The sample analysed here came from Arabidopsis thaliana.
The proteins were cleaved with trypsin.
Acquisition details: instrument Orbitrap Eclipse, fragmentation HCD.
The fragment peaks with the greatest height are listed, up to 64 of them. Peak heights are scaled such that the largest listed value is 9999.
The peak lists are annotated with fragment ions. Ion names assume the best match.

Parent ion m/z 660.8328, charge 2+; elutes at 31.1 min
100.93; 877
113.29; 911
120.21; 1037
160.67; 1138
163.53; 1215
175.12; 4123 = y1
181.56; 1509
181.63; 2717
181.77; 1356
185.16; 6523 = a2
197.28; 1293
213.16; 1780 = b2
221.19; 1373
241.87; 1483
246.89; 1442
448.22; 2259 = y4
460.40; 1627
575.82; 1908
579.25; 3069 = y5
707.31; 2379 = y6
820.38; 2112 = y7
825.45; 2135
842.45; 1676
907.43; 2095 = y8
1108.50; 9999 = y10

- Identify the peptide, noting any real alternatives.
  LVSNSLQMGTDR [99%]